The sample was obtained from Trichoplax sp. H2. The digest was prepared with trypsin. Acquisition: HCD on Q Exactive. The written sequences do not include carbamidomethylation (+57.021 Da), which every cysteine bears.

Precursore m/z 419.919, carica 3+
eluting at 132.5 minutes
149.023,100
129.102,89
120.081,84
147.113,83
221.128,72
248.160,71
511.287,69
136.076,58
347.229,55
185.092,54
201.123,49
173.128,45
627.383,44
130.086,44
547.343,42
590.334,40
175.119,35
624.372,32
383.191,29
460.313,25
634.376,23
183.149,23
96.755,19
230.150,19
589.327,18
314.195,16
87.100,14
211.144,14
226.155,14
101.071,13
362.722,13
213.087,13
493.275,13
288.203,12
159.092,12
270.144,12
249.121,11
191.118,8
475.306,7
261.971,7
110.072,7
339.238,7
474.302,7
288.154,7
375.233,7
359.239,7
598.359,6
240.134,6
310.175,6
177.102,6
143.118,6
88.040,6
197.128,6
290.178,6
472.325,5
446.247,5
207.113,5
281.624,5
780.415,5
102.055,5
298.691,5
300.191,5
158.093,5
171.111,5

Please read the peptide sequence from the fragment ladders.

Charge 3+ and m/z 419.919 put the neutral mass of the precursor at 1256.735 Da.

For the y series, read from the C-terminus and start from water plus a proton (19.018):
y1 147.113: +128.095 = K
y2 248.160: +101.047 = T
y3 347.229: +99.069 = V
y4 460.313: +113.084 = L/I
y5 547.343: +87.030 = S
y6 634.376: +87.033 = S
Delta (MH+ - last y): 623.37 = residues not identified by this step

b ions in order from the N-terminus, measured from a proton (1.007):
b2 226.155: +225.148 = a gap consistent with K + P
b3 339.238: +113.083 = L/I
b5 511.287: +172.049 = a gap consistent with D + G
b6 624.372: +113.085 = L/I

Partial sequence: [225.148 Da]L[172.049 Da]LSSLVTK. Each L may be isoleucine.

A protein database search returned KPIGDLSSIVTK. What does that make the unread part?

225.148 Da is KP, whose residues add up to 225.148.
172.049 Da is GD, whose residues add up to 172.048.
Whole peptide: calculated 1256.734 Da, measured 1256.735.

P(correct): 99%
Labelled peaks:
  88.04 immonium D
  129.10 y1-18
  130.09 y1-17
  147.11 y1
  226.16 b2
  230.15 y2-18
  248.16 y2
  270.14 int. LSS-18
  288.15 int. LSS
  300.19 int. SIV
  339.24 b3
  347.23 y3
  383.19 int. PIGD
  460.31 y4
  493.28 b5-18
  511.29 b5
  547.34 y5
  624.37 b6
  634.38 y6